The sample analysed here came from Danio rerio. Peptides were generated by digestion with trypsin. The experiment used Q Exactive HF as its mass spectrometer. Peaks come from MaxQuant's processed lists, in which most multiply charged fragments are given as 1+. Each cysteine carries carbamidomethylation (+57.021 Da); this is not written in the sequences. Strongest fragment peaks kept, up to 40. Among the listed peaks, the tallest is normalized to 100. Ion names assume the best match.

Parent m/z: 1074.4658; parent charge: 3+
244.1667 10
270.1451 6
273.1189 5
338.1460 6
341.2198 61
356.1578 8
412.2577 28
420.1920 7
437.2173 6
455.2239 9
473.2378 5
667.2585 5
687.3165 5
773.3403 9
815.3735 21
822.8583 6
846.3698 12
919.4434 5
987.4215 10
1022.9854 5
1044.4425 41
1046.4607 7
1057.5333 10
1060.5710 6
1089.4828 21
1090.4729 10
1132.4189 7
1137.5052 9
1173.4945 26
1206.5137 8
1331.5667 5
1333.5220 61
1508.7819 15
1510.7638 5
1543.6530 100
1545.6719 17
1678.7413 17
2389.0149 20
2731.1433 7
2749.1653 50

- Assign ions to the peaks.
  244.1667 = y2 | 273.1189 = b3 | 341.2198 = y3 | 356.1578 = b4-18 | 412.2577 = y4 | 455.2239 = b5-18 | 473.2378 = b5 | 667.2585 = y12^2 | 687.3165 = y6 | 815.3735 = y7 | 822.8583 = y15^2 | 987.4215 = y9 | 1044.4425 = y10 | 1089.4828 = b19^2 | 1137.5052 = y20^2 | 1173.4945 = y11 | 1331.5667 = y23^2 | 1333.5220 = y12 | 1543.6530 = y14 | 1678.7413 = b15 | 2389.0149 = y21 | 2731.1433 = y24-18 | 2749.1653 = y24

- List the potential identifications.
  1) GQSTVSCLN[+0.9840]GKWEETPICEGGDQCDAPPK, confident, 98%

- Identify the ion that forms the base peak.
  m/z 1543.6530, ion y14, the last 14 residues (PICEGGDQCDAPPK), charge 1+.

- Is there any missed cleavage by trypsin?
  The peptide has 1, after K11.